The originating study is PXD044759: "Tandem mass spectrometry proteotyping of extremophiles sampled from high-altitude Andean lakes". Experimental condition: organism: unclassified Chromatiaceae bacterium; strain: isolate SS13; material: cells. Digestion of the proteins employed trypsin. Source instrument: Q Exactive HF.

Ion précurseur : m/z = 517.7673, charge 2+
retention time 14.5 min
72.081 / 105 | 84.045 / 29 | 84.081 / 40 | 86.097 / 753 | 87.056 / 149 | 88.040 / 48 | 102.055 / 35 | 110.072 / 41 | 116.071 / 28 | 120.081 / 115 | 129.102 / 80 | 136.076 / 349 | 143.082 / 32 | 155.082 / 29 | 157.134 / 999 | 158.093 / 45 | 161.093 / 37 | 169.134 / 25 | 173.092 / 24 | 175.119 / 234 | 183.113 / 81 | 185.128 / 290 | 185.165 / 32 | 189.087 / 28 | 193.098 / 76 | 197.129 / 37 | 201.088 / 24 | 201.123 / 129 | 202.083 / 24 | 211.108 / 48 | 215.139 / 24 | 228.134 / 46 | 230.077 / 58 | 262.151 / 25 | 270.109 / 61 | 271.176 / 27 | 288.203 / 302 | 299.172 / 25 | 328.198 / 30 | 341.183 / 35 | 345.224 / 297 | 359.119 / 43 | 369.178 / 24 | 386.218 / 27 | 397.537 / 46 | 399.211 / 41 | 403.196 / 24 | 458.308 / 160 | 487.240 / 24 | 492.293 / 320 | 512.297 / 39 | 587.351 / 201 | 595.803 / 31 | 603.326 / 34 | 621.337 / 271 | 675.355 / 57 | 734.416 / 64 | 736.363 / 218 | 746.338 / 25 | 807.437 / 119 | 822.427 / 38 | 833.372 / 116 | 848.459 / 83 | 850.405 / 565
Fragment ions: {"84.045": "E-H2O immonium", "86.097": "L/I immonium", "87.056": "N immonium", "88.040": "D immonium", "102.055": "E immonium", "120.081": "F immonium", "157.134": "a2+", "158.093": "y1-NH3+", "175.119": "y1+", "185.128": "b2+", "202.083": "int(ND-CO)", "228.134": "int(LN)", "230.077": "int(ND)", "271.176": "a3+", "288.203": "y2+", "299.172": "b3+", "328.198": "y3-NH3+", "345.224": "y3+", "359.119": "int(NDE)", "492.293": "y4+", "603.326": "y5-H2O+", "621.337": "y5+", "736.363": "y6+", "833.372": "y7-NH3+", "850.405": "y7+"}
Peptide call: ALNDEFGIR
Estimated confidence: 0.99
Calculated monoisotopic mass: 1033.5193 Da
Precursor error: +0.8 ppm
Bond coverage: 7 of 8
Precursor neutral mass: 1033.520 Da
Stretches of unproven order: A1-L2